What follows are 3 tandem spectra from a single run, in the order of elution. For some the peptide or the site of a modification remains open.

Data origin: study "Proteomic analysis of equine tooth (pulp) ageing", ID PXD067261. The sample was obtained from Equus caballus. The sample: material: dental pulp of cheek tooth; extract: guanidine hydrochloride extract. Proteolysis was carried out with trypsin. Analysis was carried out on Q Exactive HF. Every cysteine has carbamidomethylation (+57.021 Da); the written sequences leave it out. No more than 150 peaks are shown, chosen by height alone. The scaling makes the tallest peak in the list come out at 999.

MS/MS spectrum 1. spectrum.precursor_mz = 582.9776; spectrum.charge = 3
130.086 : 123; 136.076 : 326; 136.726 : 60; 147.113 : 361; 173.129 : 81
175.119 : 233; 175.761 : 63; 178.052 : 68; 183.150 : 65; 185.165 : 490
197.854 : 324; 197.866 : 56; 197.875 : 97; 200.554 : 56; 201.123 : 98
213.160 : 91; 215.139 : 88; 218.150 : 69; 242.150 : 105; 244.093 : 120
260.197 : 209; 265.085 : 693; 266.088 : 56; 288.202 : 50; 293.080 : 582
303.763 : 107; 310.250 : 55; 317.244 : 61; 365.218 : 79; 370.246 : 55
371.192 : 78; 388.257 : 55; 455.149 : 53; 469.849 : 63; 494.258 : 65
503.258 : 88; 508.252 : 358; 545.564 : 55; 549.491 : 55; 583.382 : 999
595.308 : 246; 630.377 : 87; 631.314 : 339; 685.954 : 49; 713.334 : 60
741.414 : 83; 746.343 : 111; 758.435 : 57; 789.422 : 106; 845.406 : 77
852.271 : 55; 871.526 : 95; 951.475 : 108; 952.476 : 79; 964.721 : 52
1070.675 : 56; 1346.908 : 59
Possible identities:
1. HELQPLAIVDQGPSSR: 0.90
Modifications: none
Theoretical neutral mass: 1745.9060 Da
From protein: Gap junction protein (GJA1, F6SK35)
Location: 351-366
Organism: Equus caballus
Neutral mass: 1745.911 Da
Interpreted peaks: 175.119 y1, 503.258 y5, 631.314 y6, 746.343 y7, 845.406 y8, 508.252 b4, 789.422 b7

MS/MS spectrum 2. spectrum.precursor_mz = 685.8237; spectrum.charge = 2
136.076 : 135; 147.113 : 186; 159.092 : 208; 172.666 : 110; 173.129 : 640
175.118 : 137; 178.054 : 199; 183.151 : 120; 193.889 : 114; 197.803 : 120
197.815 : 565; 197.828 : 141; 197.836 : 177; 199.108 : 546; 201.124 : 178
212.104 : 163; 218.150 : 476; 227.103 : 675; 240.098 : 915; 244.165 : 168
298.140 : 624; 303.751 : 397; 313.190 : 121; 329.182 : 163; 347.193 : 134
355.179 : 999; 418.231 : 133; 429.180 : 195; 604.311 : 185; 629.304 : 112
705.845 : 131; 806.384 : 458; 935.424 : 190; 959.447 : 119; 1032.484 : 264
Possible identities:
1. [Gln->pyro-Glu]-QQVPEAMWAEAK: 0.99
Modifications: cyclisation to pyroglutamate on the N-terminus
Theoretical neutral mass: 1369.6336 Da
From protein: Nestin (NES, F6YXF3)
Location: 479-490
Organism: Equus caballus
Neutral mass: 1369.633 Da
Interpreted peaks: 147.113 y1, 218.150 y2, 347.193 y3, 418.231 y4, 604.311 y5, 806.384 y7, 935.424 y8, 1032.484 y9, 240.098 b2, 201.124 y2-NH3, 329.182 y3-H2O, 212.104 a2, 298.140 internal PEA, 429.180 internal PEAM, 159.092 imm W

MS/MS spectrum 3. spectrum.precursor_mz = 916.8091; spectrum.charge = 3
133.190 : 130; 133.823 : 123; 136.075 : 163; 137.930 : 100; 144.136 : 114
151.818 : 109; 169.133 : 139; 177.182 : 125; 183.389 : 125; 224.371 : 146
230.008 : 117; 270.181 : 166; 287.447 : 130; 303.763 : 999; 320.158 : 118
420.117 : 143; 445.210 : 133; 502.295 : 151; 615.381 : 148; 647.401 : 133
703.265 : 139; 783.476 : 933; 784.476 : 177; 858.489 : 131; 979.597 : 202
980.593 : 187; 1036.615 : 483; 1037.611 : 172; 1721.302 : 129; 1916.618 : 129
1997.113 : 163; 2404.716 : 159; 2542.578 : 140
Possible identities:
1. IVGYFVSGCDPSLM[Oxidation]GIGPVPAINGALK: 0.60
Neutral mass: 2747.405 Da
Interpreted peaks: 502.295 y5, 615.381 y6, 783.476 y8, 979.597 y10, 1036.615 y11, 270.181 b3, 320.158 internal VGY, 420.117 internal SGCD, 445.210 internal PSLM[Oxidation], 136.075 imm Y, 784.476 y8 13C, 980.593 y10 13C, 1037.611 y11 13C